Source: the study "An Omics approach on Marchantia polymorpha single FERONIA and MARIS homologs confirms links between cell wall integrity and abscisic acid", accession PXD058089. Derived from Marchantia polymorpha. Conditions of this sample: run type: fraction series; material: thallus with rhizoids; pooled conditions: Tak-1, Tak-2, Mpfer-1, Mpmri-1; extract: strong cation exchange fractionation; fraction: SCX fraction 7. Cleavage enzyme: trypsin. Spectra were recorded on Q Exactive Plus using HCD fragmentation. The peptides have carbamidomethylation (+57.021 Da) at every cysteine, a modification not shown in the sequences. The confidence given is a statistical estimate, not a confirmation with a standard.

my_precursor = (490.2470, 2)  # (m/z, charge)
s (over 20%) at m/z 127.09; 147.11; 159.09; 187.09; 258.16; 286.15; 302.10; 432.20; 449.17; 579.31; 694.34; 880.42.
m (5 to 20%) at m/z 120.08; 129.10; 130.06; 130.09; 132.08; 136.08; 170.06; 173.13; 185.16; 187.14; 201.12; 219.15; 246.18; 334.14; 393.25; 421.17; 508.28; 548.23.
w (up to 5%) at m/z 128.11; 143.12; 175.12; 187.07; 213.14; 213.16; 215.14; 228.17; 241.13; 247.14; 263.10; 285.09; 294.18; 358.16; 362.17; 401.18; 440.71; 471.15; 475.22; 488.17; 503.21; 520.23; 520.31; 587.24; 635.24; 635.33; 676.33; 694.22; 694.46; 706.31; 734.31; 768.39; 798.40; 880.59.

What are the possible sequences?
VWDADFVK
Certainty: 99%

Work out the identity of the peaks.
{"120.08": "imm F", "129.10": "y_1-H2O", "130.09": "y_1-NH3", "147.11": "y_1", "159.09": "imm W", "187.07": "internal-DA", "219.15": "internal-FV-CO", "228.17": "y_2-H2O", "246.18": "y_2", "247.14": "internal-FV", "258.16": "a_2", "263.10": "internal-DF", "286.15": "b_2", "302.10": "internal-DAD", "334.14": "internal-ADF", "362.17": "internal-DFV", "393.25": "y_3", "401.18": "b_3", "432.20": "y_7-NH3^2", "440.71": "y_7^2", "449.17": "internal-DADF", "488.17": "internal-WDAD", "508.28": "y_4", "579.31": "y_5", "587.24": "b_5", "676.33": "y_6-H2O", "694.34": "y_6", "706.31": "a_6", "734.31": "b_6", "880.42": "y_7"}

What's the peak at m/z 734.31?
Ion b_6 is the peak at m/z 734.31: the first 6 residues (VWDADF), charge 1+.